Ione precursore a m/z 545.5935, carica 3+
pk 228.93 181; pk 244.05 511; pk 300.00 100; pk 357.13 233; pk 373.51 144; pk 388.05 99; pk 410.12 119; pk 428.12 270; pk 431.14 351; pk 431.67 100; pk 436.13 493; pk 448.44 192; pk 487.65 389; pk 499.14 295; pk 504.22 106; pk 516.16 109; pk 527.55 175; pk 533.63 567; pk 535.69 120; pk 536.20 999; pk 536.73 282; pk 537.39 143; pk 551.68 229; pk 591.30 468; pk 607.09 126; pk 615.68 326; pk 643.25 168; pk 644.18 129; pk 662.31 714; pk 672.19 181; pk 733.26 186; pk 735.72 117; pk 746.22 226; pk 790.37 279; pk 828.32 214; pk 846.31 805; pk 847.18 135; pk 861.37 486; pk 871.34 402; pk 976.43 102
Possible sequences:
1. QYLQQCPFEDHVK (prob. 99%)
Matched intensity: 31%
Cleavages seen: 6 of 12
From protein: Albumin (ALB, P02768)
Organism: Homo sapiens
Residues the ladder does not order: Q1-Y2, F8-K13
Fragment assignments: 388.05 -> y6^2 or b3-NH3 | 431.14 -> b7^2 | 436.13 -> y7^2 | 487.65 -> y8^2 | 516.16 -> b4-NH3 | 551.68 -> y9^2 | 615.68 -> y10^2 | 643.25 -> b5-H2O | 672.19 -> y11^2 | 746.22 -> b6-H2O | 861.37 -> b7 | 871.34 -> y7

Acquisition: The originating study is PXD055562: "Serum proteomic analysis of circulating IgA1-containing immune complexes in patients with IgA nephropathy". The sample is from Homo sapiens. The study asks which serum proteins travel with IgA1 in circulating immune complexes in IgA nephropathy. Serum IgA1 from patients and healthy controls was purified and separated by size exclusion chromatography into three molecular forms: immune complexes, polymeric IgA1 and monomeric IgA1. Each form was proteolytically digested and its proteome profiled by LC-MS. Digestion: trypsin. Data were collected on LTQ Orbitrap Velos. Expect fragment mass errors of up to 0.5 m/z.